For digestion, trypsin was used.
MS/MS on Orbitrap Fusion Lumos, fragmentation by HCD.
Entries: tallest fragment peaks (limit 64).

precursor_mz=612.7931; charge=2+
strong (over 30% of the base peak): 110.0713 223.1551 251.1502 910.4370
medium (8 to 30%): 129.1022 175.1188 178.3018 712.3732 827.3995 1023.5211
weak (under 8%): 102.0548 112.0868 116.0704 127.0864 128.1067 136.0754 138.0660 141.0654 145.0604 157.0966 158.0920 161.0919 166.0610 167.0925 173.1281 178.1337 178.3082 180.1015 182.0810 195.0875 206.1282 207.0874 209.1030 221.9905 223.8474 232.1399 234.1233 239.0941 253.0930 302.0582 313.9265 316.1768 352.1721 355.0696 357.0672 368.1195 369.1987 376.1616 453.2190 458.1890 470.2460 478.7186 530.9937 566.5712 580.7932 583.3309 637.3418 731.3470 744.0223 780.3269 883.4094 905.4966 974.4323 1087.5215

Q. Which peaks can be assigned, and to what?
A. y1 +R (175.1188), y2 +G (232.1399), y3 +H (369.1987), y4 +T (470.2460), y5 +L (583.3309), y6 +E (712.3732), y7 +D (827.3995), y8 +M[+15.9949] (974.4323), y9 +L (1087.5215), b2 +HL (251.1502), y1-NH3 (158.0920), y3-NH3 (352.1721), y4-NH3 (453.2190), y8-CH4SO (910.4370), y8-H2O^2+ (478.7186), y9-CH4SO (1023.5211), a2 (223.1551), prec-CH4SO^2+ (580.7932), int(HG-CO) (167.0925), int(HG) (195.0875), Imm-E (102.0548), Imm-H (110.0713), Imm-R-NH3 (112.0868)

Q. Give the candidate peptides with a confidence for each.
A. {"HLM[+15.9949]DELTHGR": "99%"}

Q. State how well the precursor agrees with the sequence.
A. The m/z calculates to 612.7931, so the error is 0.0 ppm.

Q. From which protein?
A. Cryptocyanin (O3P69_003805, A0AAW0UDB6), residues 79 to 88; the same sequence is also encoded elsewhere (other genes: 7).

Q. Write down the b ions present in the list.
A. b2.